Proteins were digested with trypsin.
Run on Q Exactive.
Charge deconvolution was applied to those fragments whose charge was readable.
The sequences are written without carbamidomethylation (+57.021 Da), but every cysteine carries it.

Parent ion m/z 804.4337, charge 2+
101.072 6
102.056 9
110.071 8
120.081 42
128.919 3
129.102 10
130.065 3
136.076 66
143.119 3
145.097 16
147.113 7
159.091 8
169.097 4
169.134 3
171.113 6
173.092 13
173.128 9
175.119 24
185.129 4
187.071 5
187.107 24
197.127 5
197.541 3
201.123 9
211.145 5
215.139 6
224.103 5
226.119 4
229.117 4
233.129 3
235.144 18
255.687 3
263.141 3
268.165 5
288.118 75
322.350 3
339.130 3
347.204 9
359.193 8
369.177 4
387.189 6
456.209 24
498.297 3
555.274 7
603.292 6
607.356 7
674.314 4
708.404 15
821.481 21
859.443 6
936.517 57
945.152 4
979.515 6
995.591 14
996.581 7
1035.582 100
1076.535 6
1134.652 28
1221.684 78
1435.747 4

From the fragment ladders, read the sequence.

In neutral form, the 2+ precursor at m/z 804.4337 has a mass of 1606.853 Da.

We read the y series from the C-terminus, starting from water plus a proton (19.018):
y1 175.119: +156.101 = R
y3 347.204: +172.085 = a gap (could be A + T, in either order)
y5 607.356: +260.152 = a gap (could be F + L/I, in either order)
y6 708.404: +101.048 = T
y7 821.481: +113.077 = L/I
y8 936.517: +115.036 = D
y9 1035.582: +99.065 = V
y10 1134.652: +99.070 = V
y11 1221.684: +87.032 = S
From the last y ion up to MH+: 386.18 = an unread stretch

Series: b; read from: N-terminus; start: a proton (1.007):
b2 173.092: +172.085 = a gap (could be A + T, in either order)
b3 288.118: +115.026 = D
b4 387.189: +99.071 = V

Reading, N- to C-terminus: {172.085}DVSVVDLT{260.152}{172.085}R (unresolved stretches are given as masses). L stands for leucine or isoleucine, which have the same mass.

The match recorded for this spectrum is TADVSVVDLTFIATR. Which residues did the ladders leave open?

172.085 Da is TA, whose residues add up to 172.085.
260.152 Da is FI, whose residues add up to 260.152.
172.085 Da is AT, whose residues add up to 172.085.
Its calculated mass is 1606.857 Da, and the precursor gives 1606.853.

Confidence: 99%
Interpreted peaks:
175.119	y1+
347.204	y3+
607.356	y5+
708.404	y6+
821.481	y7+
936.517	y8+
1035.582	y9+
1134.652	y10+
1221.684	y11+
173.092	b2+
288.118	b3+
387.189	b4+
369.177	b4-H2O+
456.209	b5-H2O+
555.274	b6-H2O+
145.097	a2+
359.193	a4+
169.097	int. VS-H2O
185.129	int. IA
187.071	int. AD
187.107	int. VS
197.127	int. LT-H2O
201.123	int. DL-CO
215.139	int. LT
229.117	int. DL
120.081	immonium F